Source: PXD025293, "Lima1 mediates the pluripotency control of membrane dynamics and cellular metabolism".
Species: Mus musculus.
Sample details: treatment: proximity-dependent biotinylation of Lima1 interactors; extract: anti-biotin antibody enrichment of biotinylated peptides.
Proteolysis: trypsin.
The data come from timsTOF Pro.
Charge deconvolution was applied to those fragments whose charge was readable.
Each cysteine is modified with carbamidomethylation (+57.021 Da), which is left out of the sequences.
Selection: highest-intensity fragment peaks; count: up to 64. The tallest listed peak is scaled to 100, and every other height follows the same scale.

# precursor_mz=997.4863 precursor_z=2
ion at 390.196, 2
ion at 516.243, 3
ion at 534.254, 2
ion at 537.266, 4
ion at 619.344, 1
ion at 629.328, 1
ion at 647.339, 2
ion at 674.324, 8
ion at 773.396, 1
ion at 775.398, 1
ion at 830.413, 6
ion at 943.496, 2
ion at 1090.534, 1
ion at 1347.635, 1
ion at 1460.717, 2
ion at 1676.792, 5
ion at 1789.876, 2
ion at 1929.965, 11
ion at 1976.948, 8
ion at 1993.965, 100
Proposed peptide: GFLSELQEM[Oxidation]LGVHFENK (99%)
Chemical formula: C89H136N22O28S | Calculated mass: 1992.9615 Da | Explained intensity: 88% | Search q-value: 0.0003 | Organism: Mus musculus | Measured neutral mass: 1992.958 Da | Residues whose order the peaks leave open: G1-F2, S4-E5, E15-K17
Ions assigned: 390.196 y3; 516.243 b5-H2O; 534.254 b5; 537.266 y4; 619.344 a6; 629.328 b6-H2O; 647.339 b6; 674.324 y5; 773.396 y6; 775.398 b7; 830.413 y7; 943.496 y8; 1090.534 y9; 1347.635 y11; 1460.717 y12; 1676.792 y14; 1789.876 y15; 1993.965 precursor